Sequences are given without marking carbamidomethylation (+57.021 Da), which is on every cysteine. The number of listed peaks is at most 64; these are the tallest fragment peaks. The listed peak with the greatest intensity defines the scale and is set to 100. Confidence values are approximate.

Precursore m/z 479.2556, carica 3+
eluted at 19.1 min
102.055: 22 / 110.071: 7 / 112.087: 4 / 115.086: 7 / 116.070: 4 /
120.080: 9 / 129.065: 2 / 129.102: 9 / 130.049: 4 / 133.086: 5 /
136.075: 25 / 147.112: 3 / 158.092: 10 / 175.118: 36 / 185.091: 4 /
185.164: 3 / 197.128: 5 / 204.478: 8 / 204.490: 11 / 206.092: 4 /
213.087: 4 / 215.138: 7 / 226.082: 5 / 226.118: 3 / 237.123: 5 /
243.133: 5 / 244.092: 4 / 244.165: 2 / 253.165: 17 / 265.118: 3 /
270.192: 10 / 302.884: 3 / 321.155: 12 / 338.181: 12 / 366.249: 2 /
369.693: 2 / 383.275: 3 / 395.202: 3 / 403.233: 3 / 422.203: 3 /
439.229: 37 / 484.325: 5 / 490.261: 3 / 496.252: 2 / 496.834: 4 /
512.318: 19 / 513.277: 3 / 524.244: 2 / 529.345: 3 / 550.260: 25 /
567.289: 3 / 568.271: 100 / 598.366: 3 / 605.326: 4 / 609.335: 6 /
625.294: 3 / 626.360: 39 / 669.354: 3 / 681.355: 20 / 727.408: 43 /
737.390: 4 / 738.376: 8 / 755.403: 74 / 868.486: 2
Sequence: ENLNPLESPPAVR, probability 0.70; else ENLNLPESPPAVR, probability 0.05
Observed mass: 1434.745 Da
Fragment assignments (first sequence): 175.12: y1 | 626.36: y6 | 755.40: y7 | 868.49: y8 | 244.09: b2 | 568.27: b5 | 681.36: b6 | 158.09: y1-NH3 | 609.34: y6-NH3 | 737.39: y7-H2O | 738.38: y7-NH3 | 369.69: y7-NH3 2+ | 226.08: b2-H2O | 550.26: b5-H2O | 102.06: a1 | 185.09: internal SP | 215.14: internal LE-CO | 243.13: internal LE | 439.23: internal NLNP | 112.09: R-NH3 immonium

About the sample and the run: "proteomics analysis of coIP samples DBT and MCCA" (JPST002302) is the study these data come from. The sample was obtained from Mus musculus. The sample: genotype: wild type; treatment: IgG control pull-down. Enzyme: trypsin. Spectra were recorded on Q Exactive using HCD fragmentation.